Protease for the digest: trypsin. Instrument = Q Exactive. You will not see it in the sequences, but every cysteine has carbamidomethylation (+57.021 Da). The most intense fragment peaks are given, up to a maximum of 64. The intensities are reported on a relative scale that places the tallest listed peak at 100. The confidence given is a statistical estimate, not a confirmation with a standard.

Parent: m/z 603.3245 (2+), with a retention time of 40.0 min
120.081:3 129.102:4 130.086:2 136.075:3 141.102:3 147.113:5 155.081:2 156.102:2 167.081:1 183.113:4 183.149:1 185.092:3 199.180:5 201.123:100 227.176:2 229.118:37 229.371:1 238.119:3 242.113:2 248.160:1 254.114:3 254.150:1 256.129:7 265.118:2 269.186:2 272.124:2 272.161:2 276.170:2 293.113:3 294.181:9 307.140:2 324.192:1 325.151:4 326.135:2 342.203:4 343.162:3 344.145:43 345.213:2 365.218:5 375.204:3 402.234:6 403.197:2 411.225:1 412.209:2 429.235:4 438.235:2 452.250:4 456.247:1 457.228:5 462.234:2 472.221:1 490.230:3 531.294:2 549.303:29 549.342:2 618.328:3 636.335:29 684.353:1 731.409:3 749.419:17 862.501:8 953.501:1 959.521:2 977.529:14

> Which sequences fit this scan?
DLDLLSPSAFK
P(correct): 99%

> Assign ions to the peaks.
120.081: imm(F); 129.102: y1-H2O; 130.086: y1-NH3; 147.113: y1; 167.081: int SP-H2O; 185.092: int SP; 199.180: int LL-CO; 201.123: a2; 227.176: int LL; 229.118: b2; 238.119: int PSA-H2O; 254.114: int SPS-H2O; 256.129: int PSA; 272.124: int SPS; 276.170: y2-H2O; 294.181: y2; 326.135: b3-H2O; 342.203: int LDL; 343.162: int SPSA; 344.145: b3; 365.218: y3; 403.197: int PSAF; 429.235: a4; 452.250: y4; 457.228: b4; 531.294: y5-H2O; 549.303: y5; 618.328: y6-H2O; 636.335: y6; 731.409: y7-H2O; 749.419: y7; 862.501: y8; 959.521: y9-H2O; 977.529: y9

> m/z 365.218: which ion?
Assignment for m/z 365.218: y3, i.e. the last 3 residues (AFK), charge 1+.

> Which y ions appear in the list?
y1, y2, y3, y4, y5, y6, y7, y8 and y9.

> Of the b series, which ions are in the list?
b2, b3 and b4.

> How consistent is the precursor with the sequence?
Calc. m/z 603.3243, error +0.4 ppm.